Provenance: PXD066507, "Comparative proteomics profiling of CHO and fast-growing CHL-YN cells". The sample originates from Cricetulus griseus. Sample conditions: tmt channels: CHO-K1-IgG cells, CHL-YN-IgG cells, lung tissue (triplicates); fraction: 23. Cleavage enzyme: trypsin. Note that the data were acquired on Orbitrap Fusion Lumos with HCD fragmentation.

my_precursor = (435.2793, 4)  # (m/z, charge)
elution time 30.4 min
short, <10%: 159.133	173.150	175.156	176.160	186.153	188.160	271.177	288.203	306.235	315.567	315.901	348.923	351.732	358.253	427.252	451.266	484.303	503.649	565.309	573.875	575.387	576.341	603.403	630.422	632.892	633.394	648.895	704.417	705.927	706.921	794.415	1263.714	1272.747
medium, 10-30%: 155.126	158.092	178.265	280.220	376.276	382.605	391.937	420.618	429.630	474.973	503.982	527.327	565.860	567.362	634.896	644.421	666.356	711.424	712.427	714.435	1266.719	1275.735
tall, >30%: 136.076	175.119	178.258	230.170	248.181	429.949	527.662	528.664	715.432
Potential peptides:
1. [+229.1629]-K[+229.1629]K[+229.1629]QTNYLR [99%]
Modifications: a TMT 6/10/11-plex tag on the N-terminus, a TMT 6/10/11-plex tag on K1 and a TMT 6/10/11-plex tag on K2
Chemical formula: C70[13C]12H139N18[15N]3O19
Theoretical neutral mass: 1737.0870 Da
Error: +0.6 ppm
Fragment ions: 136.076 imm. Y; 158.092 y1-NH3; 175.119 y1; 230.170 tag ion; 271.177 y2-NH3; 288.203 y2; 315.567 b2^3; 315.901 b2^3+i; 358.253 b3^3; 391.937 b4^3; 429.949 b5^3; 451.266 y3; 484.303 b6^3; 565.309 y4; 576.341 y7^2; 644.421 b5^2; 666.356 y5; 794.415 y6